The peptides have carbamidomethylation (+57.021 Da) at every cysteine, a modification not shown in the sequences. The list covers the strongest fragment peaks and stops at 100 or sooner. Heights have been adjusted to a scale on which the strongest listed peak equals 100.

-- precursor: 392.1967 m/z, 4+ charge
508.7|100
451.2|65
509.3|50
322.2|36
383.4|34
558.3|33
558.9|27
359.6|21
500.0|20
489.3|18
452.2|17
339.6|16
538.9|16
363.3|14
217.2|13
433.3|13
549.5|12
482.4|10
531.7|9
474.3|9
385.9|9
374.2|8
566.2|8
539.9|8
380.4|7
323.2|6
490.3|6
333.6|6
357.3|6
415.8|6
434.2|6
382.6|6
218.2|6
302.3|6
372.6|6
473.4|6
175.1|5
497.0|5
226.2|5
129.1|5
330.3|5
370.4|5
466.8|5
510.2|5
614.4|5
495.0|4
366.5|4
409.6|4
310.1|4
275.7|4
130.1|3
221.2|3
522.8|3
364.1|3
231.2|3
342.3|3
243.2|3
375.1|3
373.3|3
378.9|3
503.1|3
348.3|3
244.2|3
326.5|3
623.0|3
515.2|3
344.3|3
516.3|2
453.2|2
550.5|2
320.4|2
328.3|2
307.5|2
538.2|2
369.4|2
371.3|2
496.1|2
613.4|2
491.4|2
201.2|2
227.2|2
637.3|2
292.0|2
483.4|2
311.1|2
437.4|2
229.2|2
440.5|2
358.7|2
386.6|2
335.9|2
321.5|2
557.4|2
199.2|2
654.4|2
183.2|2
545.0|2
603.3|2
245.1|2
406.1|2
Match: TKEEDGREAVEFR [99%]
Chemical formula: C65H104N20O25; Calculated monoisotopic mass: 1564.7481 Da; Intensity explained: 42%; Bond coverage: 6 of 12; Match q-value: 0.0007; Precursor neutral mass: 1564.758 Da
Matched peaks:
175.1,y1
322.2,y2
339.6,b9+++
433.3,y3-H2O
451.2,y3
452.2,y3 isotope
482.4,y8++
489.3,y12+++
500.0,b9-H2O++
508.7,b9++
549.5,b10-H2O++
558.3,b10++

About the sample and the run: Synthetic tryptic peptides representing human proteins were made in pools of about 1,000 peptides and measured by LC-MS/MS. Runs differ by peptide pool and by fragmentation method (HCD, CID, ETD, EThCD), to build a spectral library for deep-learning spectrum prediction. These are CID spectra acquired on Orbitrap Fusion ETD. Fragment m/z values are accurate only to about 0.5. Source: synthetic peptides.